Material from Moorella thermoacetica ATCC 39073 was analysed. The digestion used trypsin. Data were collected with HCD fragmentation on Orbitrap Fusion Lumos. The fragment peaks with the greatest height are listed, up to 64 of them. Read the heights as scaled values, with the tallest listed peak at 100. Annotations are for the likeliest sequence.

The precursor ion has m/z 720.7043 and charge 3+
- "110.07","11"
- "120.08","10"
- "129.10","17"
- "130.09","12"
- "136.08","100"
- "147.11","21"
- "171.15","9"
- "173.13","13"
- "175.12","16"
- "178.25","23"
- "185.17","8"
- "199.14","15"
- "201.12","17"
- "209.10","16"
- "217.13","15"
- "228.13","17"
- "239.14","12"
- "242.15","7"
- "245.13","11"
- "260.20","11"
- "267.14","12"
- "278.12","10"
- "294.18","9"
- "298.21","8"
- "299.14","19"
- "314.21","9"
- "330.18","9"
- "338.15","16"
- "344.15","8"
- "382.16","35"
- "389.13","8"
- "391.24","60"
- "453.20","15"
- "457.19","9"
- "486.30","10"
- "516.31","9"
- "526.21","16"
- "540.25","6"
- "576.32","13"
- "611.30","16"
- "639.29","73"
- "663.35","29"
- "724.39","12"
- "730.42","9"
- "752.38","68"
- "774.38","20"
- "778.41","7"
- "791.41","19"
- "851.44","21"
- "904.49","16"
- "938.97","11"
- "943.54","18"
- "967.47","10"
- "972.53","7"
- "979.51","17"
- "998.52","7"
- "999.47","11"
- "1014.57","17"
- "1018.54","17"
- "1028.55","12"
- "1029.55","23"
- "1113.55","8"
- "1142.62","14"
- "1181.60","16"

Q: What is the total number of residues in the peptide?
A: The peptide has 19 residues.

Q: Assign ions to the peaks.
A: 147.11 -> y1 | 294.18 -> y2 | 391.24 -> y3 | 576.32 -> y5 | 663.35 -> y6 | 791.41 -> y7 | 904.49 -> y8 | 1018.54 -> y9 | 1181.60 -> y10 | 209.10 -> b2 | 338.15 -> b3 | 526.21 -> b5 | 639.29 -> b6 | 752.38 -> b7 | 851.44 -> b8 | 979.51 -> b9 | 129.10 -> y1-H2O | 130.09 -> y1-NH3 | 774.38 -> y7-NH3 | 611.30 -> a6 | 724.39 -> a7 | 217.13 -> int PF-CO | 228.13 -> int VQ | 242.15 -> int LQ | 245.13 -> int PF | 278.12 -> int YN | 110.07 -> imm H | 120.08 -> imm F | 136.08 -> imm Y

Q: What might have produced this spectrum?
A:
* AHEMGLIVQYNLQSGQPFK	99%

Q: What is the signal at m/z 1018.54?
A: Identity of m/z 1018.54: y9 - the last 9 residues (NLQSGQPFK), charge 1+.

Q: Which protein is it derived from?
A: 4Fe-4S ferredoxin, iron-sulfur binding protein (Moth_0809, Q2RKB2), residues 130 to 148 (other genes whose proteins hold it: 2).

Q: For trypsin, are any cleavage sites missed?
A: Missed cleavages: none.